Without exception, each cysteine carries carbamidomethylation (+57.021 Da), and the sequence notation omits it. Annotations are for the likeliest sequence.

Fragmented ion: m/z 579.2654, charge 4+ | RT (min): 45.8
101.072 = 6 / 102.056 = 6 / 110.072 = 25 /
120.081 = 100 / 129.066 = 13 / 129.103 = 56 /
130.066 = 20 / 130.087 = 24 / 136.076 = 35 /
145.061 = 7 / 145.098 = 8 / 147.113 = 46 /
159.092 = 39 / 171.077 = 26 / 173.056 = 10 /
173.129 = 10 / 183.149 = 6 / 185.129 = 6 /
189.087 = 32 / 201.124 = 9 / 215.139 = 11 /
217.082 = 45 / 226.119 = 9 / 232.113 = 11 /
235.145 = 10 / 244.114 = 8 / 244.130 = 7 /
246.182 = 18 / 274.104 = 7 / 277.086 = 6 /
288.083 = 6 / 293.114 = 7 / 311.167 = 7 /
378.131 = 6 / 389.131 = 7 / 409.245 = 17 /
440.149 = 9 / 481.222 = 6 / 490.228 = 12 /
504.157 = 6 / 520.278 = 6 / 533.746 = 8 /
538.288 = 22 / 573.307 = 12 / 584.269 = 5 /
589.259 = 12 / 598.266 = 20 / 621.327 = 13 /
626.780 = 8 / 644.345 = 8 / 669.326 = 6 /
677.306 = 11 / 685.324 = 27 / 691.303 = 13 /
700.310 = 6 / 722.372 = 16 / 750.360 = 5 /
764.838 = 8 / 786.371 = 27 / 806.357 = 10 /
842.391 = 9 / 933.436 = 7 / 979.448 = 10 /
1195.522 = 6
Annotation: y(1) +K = 147.11, y(2) +V = 246.18, y(3) +Y = 409.25, y(4) +E = 538.29, y(5) +M[Oxidation] = 685.32, y(6) +T = 786.37, y(7) +F = 933.44, b(2) +TD = 217.08, b(3) +G = 274.10, b(4) +D = 389.13, b(5) +D = 504.16, b(8) +KPI = 842.39, b(9) +H = 979.45, b(9) 2+ = 490.23, b(10) 2+ +S = 533.75, b(11) +E = 1195.52, b(11) 2+ = 598.27, b(12) 2+ +W = 691.30, b(13) 2+ +F = 764.84, y(1)-H2O = 129.10, y(1)-NH3 = 130.09, y(4)-H2O = 520.28, y(5)-CH4SO = 621.33, y(6)-CH4SO = 722.37, b(9)-H2O 2+ = 481.22, b(11)-H2O 2+ = 589.26, b(14)-H2O 2+ = 806.36, a(2) = 189.09, int DG-CO = 145.06, int DG = 173.06, int DK = 244.13, int M[Oxidation]E = 277.09, int DGD = 288.08, int EY = 293.11, int TM[Oxidation]E = 378.13, int M[Oxidation]EY = 440.15, int PIHSEW = 750.36, imm. E = 102.06, imm. H = 110.07, imm. F = 120.08, imm. Y = 136.08, imm. W = 159.09
Shortlist:
1. TDGDDKPIHSEWFTM[Oxidation]EYVK (0.99)
Modified residues: oxidation on M15
Elemental formula: C103H148N24O35S
Calculated monoisotopic mass: 2313.0260 Da
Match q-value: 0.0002
Neutral mass: 2313.032 Da
Order taken from the database: T1-D2, K6-I8

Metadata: The sample originates from Actinia fragacea. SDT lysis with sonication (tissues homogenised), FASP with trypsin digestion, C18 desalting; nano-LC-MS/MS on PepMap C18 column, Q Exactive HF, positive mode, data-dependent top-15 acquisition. Conditions of this sample: extract: SDT buffer protein extract, trypsin digest. Cleavage enzyme: trypsin. The fragmentation method was HCD, and the measurements were made on Q Exactive HF.